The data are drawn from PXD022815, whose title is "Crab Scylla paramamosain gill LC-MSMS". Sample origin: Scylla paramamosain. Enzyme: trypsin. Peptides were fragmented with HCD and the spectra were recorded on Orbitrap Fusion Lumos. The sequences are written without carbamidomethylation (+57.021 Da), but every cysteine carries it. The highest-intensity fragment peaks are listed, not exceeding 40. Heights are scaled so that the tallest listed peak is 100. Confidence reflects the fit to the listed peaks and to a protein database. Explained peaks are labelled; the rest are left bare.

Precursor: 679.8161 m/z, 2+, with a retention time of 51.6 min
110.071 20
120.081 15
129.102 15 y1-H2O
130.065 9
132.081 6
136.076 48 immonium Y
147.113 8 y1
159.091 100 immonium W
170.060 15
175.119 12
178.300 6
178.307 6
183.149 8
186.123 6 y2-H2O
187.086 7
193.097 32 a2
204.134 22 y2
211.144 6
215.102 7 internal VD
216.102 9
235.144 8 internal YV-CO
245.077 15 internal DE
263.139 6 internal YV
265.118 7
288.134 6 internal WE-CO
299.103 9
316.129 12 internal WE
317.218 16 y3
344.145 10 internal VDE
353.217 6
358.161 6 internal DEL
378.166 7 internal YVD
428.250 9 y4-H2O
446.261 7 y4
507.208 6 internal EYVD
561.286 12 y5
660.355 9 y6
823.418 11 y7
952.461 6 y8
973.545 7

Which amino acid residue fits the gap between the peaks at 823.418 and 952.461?
The spacing comes out at 129.043. That corresponds to glutamate (E), residue mass 129.043.

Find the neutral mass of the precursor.
That works out to 1357.618 Da: (m/z − 1.00728) × 2.

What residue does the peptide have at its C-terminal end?
That is lysine (K).

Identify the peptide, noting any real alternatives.
GYWEYVDELGK - very high

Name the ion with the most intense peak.
The peak at m/z 159.091 comes from immonium W, that is, the immonium ion of tryptophan.